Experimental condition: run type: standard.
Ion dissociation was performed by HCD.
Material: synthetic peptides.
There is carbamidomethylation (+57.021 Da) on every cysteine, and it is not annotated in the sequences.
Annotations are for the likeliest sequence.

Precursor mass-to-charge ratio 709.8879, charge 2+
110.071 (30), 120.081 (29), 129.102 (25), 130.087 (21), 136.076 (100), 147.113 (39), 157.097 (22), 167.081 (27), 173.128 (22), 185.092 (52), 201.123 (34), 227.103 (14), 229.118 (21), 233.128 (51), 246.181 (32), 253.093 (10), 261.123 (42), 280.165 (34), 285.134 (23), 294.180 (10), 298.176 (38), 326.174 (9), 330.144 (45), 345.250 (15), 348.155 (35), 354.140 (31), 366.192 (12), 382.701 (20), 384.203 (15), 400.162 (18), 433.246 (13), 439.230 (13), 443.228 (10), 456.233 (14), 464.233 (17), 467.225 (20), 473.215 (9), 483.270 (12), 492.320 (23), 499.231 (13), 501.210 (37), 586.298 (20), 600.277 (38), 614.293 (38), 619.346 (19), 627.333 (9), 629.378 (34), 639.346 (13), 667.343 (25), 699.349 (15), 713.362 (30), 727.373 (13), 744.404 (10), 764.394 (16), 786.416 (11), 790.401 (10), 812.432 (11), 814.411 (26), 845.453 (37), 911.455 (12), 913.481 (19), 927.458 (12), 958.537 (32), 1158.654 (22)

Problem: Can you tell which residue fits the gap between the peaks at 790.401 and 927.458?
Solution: Difference 137.057, in line with histidine (H) (residue mass 137.059).

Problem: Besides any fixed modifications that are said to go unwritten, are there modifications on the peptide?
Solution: Negative.

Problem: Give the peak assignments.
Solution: 147.113 (y1) | 246.181 (y2) | 345.250 (y3) | 492.320 (y4) | 629.378 (y5) | 744.404 (y6) | 845.453 (y7) | 958.537 (y8) | 1158.654 (y10) | 261.123 (b2) | 348.155 (b3) | 790.401 (b7) | 927.458 (b8) | 464.233 (b8++) | 129.102 (y1-H2O) | 130.087 (y1-NH3) | 727.373 (y6-NH3) | 619.346 (y11-H2O++) | 330.144 (b3-H2O) | 443.228 (b4-H2O) | 233.128 (a2) | 157.097 (int PS-CO) | 167.081 (int PS-H2O) | 173.128 (int SI-CO) | 185.092 (int PS) | 201.123 (int SI) | 253.093 (int DH) | 280.165 (int PSI-H2O) | 285.134 (int HF) | 298.176 (int PSI) | 354.140 (int TDH) | 384.203 (int HFV) | 400.162 (int DHF) | 467.225 (int ITDH) | 483.270 (int HFVV) | 499.231 (int DHFV) | 501.210 (int TDHF) | 627.333 (int PSIITD) | 110.071 (imm H) | 120.081 (imm F) | 136.076 (imm Y)

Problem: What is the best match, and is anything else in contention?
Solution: YPSIITDHFVVK
Conf.: 99%

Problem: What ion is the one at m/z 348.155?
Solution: The peak at m/z 348.155 belongs to b3, i.e. the first 3 residues (YPS), charge 1+.

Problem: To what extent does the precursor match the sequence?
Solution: The calculated value is m/z 709.8876, and the resulting error is +0.5 ppm.

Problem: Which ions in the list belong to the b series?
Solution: b2, b3, b7 and b8.